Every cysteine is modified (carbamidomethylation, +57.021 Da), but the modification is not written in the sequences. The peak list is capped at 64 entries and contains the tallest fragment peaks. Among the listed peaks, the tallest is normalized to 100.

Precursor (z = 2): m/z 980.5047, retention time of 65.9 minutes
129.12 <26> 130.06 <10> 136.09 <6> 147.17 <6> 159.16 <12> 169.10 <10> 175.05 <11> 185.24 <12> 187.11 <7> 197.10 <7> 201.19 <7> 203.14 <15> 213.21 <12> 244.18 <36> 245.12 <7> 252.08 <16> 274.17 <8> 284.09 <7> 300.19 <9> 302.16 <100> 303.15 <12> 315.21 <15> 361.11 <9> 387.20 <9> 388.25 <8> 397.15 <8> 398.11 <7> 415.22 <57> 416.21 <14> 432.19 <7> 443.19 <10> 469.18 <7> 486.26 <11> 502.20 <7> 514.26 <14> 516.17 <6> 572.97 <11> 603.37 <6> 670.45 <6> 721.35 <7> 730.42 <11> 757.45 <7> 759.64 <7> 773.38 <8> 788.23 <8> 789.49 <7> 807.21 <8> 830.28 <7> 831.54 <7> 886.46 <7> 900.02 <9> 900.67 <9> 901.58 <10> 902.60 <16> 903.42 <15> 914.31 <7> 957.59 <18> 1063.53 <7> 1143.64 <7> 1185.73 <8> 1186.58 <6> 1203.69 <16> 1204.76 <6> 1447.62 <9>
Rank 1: SDVLVSTDWAESNLKAPK 0.99
Molecular formula: C86H138N22O30; Monoisotopic mass: 1958.9949 Da; Error: -0.0 ppm; Matched intensity: 57%; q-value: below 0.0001; From protein: Putative thiosulfate sulfurtransferase (MSMEG_5789, A0R4C9); Species: Mycolicibacterium smegmatis; Order taken from the database: S1-D2, S6-D8, N13-L14
Identified fragments: y1-H2O (129.12), y1 (147.17), W immonium (159.16), a2 (175.05), b2 (203.14), y2 (244.18), a3 (274.17), b3-H2O (284.09), b3 (302.16), y3 (315.21), a4 (387.20), b4-H2O (397.15), b4 (415.22), b4 M+1 (416.21), y4 (443.19), a5 (486.26), b5 (514.26), y6 (670.45), y7 (757.45), y14++ (773.38), a8 (789.49), y8 (886.46), y9 (957.59), y10 (1143.64), b11 (1203.69), b11 M+1 (1204.76)

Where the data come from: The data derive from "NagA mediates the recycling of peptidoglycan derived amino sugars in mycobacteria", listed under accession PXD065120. This one is from Mycolicibacterium smegmatis. Conditions of this sample: material: whole cells; medium: Middlebrook 7H9; time: mid-exponential phase (OD600 0.8); genotype: nagA deletion mutant. The peptides come from proteins digested with trypsin. Spectrometer: Orbitrap Fusion. Low-resolution MS/MS; allow 0.5 m/z on fragment masses.